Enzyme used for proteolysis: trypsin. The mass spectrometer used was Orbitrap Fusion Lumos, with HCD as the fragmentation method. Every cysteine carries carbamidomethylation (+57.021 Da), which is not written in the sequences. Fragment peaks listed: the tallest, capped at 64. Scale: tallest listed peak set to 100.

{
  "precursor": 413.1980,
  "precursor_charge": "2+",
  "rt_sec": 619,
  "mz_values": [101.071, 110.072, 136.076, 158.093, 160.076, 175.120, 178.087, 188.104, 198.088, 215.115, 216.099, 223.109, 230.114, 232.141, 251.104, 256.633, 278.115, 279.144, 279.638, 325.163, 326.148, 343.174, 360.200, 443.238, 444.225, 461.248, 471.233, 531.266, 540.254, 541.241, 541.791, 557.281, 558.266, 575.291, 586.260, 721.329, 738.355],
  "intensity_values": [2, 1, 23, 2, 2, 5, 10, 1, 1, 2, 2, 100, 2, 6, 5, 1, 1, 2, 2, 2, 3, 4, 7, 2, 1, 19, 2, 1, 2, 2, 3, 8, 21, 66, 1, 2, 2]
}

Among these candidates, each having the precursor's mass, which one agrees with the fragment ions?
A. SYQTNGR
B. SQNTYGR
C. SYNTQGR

Chosen: C (SYNTQGR). The counts of b and y ions that match are 5 for A, 4 for B and 7 for C.

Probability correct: 99%
Explained peaks: Imm-Q (101.071), Imm-Y (136.076), y1-NH3+ (158.093), y1+ (175.120), NT-CO internal (188.104), NT-H2O internal (198.088), y2-NH3+ (215.115), NT internal (216.099), a2+ (223.109), TQ internal (230.114), y2+ (232.141), b2+ (251.104), YN internal (278.115), y5-H2O++ (279.144), y5-NH3++ (279.638), y3-NH3+ (343.174), y3+ (360.200), y4-H2O+ (443.238), y4-NH3+ (444.225), y4+ (461.248), y5-H2O+ (557.281), y5-NH3+ (558.266), y5+ (575.291), y6-NH3+ (721.329), y6+ (738.355)